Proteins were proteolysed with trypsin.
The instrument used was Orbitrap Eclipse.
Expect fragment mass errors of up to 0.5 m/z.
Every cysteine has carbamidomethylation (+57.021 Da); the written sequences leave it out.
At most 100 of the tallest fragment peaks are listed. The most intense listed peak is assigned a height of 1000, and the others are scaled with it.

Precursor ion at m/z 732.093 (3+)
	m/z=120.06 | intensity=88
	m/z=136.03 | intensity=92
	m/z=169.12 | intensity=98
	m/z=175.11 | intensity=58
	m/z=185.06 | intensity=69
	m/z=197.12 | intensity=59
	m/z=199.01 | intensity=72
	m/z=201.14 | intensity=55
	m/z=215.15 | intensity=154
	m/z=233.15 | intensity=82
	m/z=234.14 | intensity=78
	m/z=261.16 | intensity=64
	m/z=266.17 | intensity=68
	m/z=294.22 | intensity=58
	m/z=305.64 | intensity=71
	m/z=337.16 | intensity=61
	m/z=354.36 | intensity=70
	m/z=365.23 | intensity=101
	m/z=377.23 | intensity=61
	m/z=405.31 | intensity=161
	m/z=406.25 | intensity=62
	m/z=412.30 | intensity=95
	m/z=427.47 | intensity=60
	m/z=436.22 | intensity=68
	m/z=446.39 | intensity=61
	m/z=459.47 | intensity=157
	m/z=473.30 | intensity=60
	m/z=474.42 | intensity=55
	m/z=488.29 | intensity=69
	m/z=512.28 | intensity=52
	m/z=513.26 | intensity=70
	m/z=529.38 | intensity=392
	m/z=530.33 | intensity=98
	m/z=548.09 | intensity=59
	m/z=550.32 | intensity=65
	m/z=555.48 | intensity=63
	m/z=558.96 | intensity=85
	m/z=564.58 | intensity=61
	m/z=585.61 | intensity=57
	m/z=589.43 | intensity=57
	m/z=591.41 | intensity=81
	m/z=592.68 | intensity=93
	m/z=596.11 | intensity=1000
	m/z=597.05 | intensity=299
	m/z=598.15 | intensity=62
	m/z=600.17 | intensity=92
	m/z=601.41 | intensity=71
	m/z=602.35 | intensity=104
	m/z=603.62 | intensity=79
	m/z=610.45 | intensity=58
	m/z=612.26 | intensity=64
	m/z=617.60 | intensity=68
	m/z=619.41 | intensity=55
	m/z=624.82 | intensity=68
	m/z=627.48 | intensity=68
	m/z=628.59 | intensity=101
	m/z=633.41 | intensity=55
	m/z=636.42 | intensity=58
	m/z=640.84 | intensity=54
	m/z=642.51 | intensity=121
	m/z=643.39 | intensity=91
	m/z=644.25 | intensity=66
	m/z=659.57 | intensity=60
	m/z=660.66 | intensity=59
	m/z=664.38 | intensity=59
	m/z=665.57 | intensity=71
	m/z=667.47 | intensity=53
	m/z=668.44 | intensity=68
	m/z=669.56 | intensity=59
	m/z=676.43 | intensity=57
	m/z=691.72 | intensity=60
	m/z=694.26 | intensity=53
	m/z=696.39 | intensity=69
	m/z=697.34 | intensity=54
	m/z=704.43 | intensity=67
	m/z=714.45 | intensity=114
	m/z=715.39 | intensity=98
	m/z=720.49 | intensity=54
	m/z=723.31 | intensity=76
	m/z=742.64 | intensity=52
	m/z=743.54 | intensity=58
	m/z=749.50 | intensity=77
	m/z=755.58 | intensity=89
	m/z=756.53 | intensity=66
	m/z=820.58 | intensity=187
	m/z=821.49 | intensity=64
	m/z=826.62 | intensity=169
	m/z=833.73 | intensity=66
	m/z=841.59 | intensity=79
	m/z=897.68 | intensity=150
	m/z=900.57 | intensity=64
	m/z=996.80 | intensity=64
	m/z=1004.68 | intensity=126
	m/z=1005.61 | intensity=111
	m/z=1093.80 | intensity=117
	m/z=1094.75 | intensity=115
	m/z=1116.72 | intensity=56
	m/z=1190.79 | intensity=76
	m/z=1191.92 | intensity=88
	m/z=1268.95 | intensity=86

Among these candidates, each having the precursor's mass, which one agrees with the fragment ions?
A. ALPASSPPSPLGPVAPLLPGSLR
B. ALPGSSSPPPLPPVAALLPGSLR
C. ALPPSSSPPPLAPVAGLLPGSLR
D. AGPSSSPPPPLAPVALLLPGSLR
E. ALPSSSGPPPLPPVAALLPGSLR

It's B: ALPGSSSPPPLPPVAALLPGSLR. Matched b and y ions per candidate: 9 for A, 18 for B, 7 for C, 7 for D and 16 for E.

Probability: 99%
Peak identities:
y12^2+	596.11
y5	529.38
y8	826.62
y9	897.68
b11	1004.68
y6	642.51
y11	1093.80
y5 isotope	530.33
b13^2+	600.17
y7	755.58
y17^2+	841.59
y12	1190.79
b16^2+	720.49